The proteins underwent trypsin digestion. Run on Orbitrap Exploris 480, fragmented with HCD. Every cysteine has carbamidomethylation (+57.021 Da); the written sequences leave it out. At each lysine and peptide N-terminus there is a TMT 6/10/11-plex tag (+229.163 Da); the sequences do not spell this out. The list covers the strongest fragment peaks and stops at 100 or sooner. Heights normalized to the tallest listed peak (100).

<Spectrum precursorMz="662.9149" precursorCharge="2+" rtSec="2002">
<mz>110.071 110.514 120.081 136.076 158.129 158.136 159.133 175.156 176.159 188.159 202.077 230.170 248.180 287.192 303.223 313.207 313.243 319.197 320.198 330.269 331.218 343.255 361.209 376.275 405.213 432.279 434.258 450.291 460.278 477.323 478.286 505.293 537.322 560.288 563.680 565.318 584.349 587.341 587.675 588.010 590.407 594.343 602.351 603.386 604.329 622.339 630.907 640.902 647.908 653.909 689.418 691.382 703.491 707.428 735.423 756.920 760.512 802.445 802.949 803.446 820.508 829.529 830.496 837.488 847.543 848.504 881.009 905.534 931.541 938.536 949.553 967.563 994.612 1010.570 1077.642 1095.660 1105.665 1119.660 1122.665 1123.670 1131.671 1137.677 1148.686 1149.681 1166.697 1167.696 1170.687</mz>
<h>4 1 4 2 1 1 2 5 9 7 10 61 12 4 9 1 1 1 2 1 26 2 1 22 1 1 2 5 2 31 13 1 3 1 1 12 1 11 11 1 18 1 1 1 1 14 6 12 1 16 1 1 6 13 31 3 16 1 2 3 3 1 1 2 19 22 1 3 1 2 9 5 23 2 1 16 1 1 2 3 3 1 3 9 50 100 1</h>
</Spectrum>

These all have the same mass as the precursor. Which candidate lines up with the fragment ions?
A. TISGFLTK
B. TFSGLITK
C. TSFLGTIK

Result: B, TFSGLITK. In terms of matched b and y ions, the counts are 8 for A, 14 for B and 8 for C.

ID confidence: high, 99%
What each peak is:
- 376.275: y1+
- 477.323: y2+
- 590.407: y3+
- 703.491: y4+
- 760.512: y5+
- 847.543: y6+
- 994.612: y7+
- 331.218: b1+
- 478.286: b2+
- 565.318: b3+
- 622.339: b4+
- 735.423: b5+
- 848.504: b6+
- 949.553: b7+
- 829.529: y6-H2O+
- 460.278: b2-H2O+
- 604.329: b4-H2O+
- 830.496: b6-H2O+
- 931.541: b7-H2O+
- 303.223: a1+
- 450.291: a2+
- 537.322: a3+
- 594.343: a4+
- 707.428: a5+
- 820.508: a6+
- 653.909: p-H2O++
- 405.213: int FSGL
- 120.081: F immonium
- 230.170: tag ion